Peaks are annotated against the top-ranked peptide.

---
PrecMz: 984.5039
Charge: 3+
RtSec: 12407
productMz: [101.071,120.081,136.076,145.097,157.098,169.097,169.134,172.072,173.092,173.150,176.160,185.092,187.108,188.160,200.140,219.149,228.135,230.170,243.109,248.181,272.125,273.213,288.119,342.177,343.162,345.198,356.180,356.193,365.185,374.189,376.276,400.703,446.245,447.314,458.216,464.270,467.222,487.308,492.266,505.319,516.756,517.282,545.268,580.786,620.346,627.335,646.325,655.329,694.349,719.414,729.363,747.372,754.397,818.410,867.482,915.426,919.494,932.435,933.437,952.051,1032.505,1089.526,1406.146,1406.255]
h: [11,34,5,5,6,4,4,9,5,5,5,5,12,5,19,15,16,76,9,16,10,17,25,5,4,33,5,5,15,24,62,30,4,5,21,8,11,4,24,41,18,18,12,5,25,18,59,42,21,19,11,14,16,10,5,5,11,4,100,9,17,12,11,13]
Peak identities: y1 (376.276); y2 (505.319); y3 (620.346); y4 (719.414); y6 (919.494); b1 (345.198); b2 (446.245); b3 (517.282); b4 (646.325); b5 (747.372); b6 (818.410); b7 (933.437); b8 (1032.505); b9 (1089.526); y2-H2O (487.308); b5-H2O (729.363); b7-H2O (915.426); int. TA-CO (145.097); int. VG (157.098); int. GN (172.072); int. TA (173.092); int. NI-CO (200.140); int. NI (228.135); int. GAN (243.109); int. DVG (272.125); int. TAD (288.119); int. VGAN (342.177); int. NLD (343.162); int. GANI (356.193); F immonium (120.081); whole tag (230.170)
Possible identities: {"[TMT6plex]-DTAETADVGANIFVGNLDAEVDEK[TMT6plex]": "99%"}
Modifications: a TMT 6/10/11-plex tag on the N-terminus and a TMT 6/10/11-plex tag on K24
Explained intensity: 62%
Cleavages seen: 14 of 23

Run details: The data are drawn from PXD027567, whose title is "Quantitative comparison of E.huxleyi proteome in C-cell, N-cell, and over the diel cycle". The sample was taken from Emiliania huxleyi. Protease: trypsin. Fragmentation: HCD; instrument: Q Exactive HF.